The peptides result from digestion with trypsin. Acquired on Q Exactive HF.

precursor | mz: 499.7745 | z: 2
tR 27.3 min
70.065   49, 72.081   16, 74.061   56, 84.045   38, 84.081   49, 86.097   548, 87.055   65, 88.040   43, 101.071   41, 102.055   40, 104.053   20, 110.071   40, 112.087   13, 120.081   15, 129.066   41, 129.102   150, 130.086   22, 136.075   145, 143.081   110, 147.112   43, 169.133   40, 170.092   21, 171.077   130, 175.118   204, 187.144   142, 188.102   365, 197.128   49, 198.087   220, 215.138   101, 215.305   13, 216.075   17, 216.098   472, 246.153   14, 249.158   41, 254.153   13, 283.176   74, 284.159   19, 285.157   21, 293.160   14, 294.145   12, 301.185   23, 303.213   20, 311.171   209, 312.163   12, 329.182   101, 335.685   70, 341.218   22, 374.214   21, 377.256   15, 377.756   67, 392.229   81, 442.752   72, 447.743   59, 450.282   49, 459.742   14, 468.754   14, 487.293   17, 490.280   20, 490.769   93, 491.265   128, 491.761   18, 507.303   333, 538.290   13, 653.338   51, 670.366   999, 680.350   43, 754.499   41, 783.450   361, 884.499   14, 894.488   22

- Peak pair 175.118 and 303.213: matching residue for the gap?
  Difference 128.095, in line with lysine (K) (residue mass 128.095).

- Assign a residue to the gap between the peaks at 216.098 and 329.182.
  That is a gap of 113.084, so it matches leucine or isoleucine (L/I) (residue mass 113.084).

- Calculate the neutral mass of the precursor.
  (m/z − 1.00728) × 2 = 997.534 Da.

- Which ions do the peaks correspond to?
  175.12 (y1 +R), 303.21 (y2 +K), 450.28 (y3 +F), 507.30 (y4 +G), 254.15 (y4++), 670.37 (y5 +Y), 335.69 (y5++), 783.45 (y6 +I), 392.23 (y6++), 884.50 (y7 +T), 442.75 (y7++), 216.10 (b2 +NT), 329.18 (b3 +I), 490.28 (y4-NH3), 653.34 (y5-NH3), 198.09 (b2-H2O), 311.17 (b3-H2O), 87.06 (a1), 188.10 (a2), 301.19 (a3), 490.77 (precursor-H2O++), 491.27 (precursor-NH3++), 187.14 (internal TI-CO), 197.13 (internal TI-H2O), 215.14 (internal TI), 74.06 (T immonium), 84.08 (K-NH3 immonium), 86.10 (L/I immonium), 112.09 (R-NH3 immonium), 120.08 (F immonium), 136.08 (Y immonium)

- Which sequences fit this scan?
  {"NTIYGFKR": "99%"}

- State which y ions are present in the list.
  y1, y2, y3, y4, y5, y6 and y7.

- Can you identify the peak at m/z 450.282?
  For m/z 450.282, the assignment is y3: the last 3 residues (FKR), charge 1+.